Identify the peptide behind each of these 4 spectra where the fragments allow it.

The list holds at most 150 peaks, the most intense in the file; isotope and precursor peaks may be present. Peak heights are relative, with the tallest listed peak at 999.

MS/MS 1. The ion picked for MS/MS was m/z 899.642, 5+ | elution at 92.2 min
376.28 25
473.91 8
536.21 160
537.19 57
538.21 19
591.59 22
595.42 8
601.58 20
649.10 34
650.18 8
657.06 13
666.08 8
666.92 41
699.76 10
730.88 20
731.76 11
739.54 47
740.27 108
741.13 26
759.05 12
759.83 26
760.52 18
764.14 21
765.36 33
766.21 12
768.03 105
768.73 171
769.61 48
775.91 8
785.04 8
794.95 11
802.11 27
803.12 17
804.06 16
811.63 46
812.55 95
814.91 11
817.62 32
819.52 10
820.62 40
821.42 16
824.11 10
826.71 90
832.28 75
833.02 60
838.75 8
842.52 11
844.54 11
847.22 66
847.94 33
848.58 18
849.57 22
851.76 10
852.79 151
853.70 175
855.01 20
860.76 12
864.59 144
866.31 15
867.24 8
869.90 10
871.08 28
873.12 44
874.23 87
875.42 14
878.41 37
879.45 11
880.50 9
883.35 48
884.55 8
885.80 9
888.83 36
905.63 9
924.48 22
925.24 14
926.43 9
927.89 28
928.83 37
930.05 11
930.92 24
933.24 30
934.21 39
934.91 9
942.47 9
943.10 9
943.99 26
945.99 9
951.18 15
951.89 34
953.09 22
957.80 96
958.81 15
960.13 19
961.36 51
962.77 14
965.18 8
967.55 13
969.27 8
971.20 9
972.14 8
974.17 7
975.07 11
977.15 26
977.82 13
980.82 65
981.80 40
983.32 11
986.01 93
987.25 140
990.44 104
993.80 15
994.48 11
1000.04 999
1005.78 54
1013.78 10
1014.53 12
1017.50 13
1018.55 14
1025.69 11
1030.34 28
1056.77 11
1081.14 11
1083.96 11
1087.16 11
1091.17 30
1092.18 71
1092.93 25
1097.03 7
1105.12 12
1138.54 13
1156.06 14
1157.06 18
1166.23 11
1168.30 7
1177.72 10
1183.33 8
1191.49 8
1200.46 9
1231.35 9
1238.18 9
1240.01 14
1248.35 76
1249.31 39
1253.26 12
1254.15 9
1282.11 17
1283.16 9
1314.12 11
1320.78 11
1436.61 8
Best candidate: [TMT6plex]-C[Carbamidomethyl]ELPSSK[TMT6plex]EEDAPPVPSPTSC[Carbamidomethyl]TAASGPSLTDNSDIC[Carbamidomethyl]K[TMT6plex] selected as M+2 - 85%
Species: Mus musculus | Residues whose order the peaks leave open: C1-A11, P12-V14, P15-S24, P26-I34
Ion assignments:
* 376.28 = y1
* 536.21 = y2
* 740.27 = y11++
* 768.73 = y12++
* 1248.35 = y22++
* 852.79 = b11++
* 537.19 = y2 13C

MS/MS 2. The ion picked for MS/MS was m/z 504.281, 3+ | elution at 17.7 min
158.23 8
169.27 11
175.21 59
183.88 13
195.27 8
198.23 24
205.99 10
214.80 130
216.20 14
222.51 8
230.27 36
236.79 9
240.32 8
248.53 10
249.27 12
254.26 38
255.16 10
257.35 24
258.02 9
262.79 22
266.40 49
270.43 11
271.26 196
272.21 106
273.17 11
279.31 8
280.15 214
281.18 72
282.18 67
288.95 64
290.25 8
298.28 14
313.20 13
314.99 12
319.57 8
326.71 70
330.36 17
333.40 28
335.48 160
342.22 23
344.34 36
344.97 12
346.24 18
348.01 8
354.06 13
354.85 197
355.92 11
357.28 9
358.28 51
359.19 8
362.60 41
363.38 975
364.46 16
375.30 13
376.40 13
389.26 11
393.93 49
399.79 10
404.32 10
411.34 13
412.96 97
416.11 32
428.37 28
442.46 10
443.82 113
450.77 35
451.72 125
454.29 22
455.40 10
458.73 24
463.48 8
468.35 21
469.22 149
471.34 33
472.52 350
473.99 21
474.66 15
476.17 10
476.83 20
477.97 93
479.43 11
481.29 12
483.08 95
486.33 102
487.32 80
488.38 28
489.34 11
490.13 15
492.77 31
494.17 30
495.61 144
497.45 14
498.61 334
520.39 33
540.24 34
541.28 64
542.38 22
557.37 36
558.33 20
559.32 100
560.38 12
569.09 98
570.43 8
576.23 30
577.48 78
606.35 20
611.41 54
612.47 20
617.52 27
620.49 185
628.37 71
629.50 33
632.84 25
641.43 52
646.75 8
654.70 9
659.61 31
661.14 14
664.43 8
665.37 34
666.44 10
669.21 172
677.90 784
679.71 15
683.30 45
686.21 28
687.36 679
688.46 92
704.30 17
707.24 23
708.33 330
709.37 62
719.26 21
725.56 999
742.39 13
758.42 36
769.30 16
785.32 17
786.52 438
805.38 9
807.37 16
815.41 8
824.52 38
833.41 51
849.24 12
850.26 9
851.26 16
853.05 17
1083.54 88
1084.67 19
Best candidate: [TMT6plex]-QNSQVPAERPR - 99%
Species: Mus musculus | Residues whose order the peaks leave open: none
Ion assignments:
* 175.21 = y1
* 272.21 = y2
* 428.37 = y3
* 214.80 = y3++
* 557.37 = y4
* 628.37 = y5
* 725.56 = y6
* 363.38 = y6++
* 824.52 = y7
* 412.96 = y7++
* 520.39 = y9++
* 577.48 = y10++
* 358.28 = b1
* 472.52 = b2
* 559.32 = b3
* 687.36 = b4
* 786.52 = b5
* 477.97 = b7++
* 1083.54 = b8
* 620.49 = b9++
* 669.21 = b10++
* 254.26 = y2-H2O
* 454.29 = b2-H2O
* 498.61 = parent-H2O+++
* 359.19 = b1 13C
* 560.38 = b3 13C
* 629.50 = y5 13C
* 688.46 = b4 13C
* 1084.67 = b8 13C

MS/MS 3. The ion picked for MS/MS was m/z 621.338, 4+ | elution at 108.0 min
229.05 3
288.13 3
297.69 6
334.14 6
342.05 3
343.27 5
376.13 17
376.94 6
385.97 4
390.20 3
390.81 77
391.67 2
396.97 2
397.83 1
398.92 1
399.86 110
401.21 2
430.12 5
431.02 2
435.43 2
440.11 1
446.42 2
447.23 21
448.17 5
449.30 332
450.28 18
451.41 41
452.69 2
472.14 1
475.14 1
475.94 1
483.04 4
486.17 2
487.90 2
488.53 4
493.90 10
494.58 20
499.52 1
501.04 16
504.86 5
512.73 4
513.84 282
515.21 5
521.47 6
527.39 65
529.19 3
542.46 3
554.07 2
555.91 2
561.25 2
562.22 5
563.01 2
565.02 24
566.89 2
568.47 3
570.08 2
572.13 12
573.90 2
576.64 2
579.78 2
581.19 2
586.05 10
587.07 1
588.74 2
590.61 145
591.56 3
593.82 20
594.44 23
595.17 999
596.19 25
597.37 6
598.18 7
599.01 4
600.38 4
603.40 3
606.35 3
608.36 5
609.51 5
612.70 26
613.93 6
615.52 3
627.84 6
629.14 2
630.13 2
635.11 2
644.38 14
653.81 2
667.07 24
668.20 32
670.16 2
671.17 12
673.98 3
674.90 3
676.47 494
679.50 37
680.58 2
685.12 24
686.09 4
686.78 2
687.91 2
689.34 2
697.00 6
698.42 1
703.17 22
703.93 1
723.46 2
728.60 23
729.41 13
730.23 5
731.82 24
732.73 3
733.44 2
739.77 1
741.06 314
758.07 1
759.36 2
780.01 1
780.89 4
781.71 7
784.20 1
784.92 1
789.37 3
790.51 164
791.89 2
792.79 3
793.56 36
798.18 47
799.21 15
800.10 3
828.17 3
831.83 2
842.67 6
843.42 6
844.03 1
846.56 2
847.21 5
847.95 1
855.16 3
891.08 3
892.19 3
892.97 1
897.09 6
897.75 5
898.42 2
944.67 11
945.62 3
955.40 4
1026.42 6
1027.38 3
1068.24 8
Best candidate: [TMT6plex]-SLPASLVEPDFVM[Carbamidomethyl]TDFAK[TMT6plex] - 30%
Ion assignments:
* 447.23 = y2
* 594.44 = y3
* 527.39 = b3
* 399.86 = b6++
* 449.30 = b7++
* 513.84 = b8++
* 448.17 = y2 13C

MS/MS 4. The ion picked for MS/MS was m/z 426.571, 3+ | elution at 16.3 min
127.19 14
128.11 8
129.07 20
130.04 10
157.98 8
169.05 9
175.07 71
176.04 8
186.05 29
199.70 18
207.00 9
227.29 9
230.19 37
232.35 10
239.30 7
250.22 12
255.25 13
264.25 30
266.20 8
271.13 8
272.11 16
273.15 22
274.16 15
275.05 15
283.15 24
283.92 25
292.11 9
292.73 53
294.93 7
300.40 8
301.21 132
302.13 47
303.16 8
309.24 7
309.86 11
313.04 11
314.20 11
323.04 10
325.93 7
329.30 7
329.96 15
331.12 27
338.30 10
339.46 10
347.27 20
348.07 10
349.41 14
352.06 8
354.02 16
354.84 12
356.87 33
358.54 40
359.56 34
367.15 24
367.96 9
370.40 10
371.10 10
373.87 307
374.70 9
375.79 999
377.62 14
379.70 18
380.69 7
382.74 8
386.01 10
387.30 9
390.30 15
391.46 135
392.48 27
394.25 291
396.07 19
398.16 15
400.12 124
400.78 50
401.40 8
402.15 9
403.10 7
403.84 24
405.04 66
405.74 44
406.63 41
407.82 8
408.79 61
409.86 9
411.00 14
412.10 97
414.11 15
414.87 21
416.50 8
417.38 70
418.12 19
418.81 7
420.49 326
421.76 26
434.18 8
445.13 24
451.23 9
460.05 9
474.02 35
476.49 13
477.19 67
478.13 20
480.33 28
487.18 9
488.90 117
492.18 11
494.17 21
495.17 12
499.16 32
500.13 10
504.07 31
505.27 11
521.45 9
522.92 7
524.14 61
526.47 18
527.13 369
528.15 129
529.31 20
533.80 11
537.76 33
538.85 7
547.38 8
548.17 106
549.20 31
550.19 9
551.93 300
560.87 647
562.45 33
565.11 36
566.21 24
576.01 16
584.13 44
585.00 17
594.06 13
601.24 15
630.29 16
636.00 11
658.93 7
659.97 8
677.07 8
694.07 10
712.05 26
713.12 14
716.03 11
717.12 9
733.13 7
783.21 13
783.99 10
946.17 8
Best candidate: [TMT6plex]-APEGQAYRR selected as M+1 - 99%
Species: Mus musculus | Residues whose order the peaks leave open: P2-E3
Ion assignments:
* 175.07 = y1
* 331.12 = y2
* 494.17 = y3
* 565.11 = y4
* 283.15 = y4++
* 347.27 = y5++
* 375.79 = y6++
* 488.90 = y8++
* 301.21 = b1
* 527.13 = b3
* 584.13 = b4
* 292.73 = b4++
* 551.93 = b8++
* 477.19 = y3-NH3
* 548.17 = y4-NH3
* 273.15 = a1
* 499.16 = a3
* 420.49 = parent-H2O+++
* 478.13 = y3-NH3 13C
* 528.15 = b3 13C
* 549.20 = y4-NH3 13C
* 585.00 = b4 13C

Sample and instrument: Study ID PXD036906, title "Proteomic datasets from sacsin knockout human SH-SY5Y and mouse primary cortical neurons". Organism: Mus musculus. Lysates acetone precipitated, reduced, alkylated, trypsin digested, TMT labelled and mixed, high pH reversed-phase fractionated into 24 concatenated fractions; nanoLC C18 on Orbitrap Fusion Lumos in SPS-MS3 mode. The digesting enzyme was trypsin. Fragmentation used: CID. The fragment scans are low resolution (about ±0.5 m/z).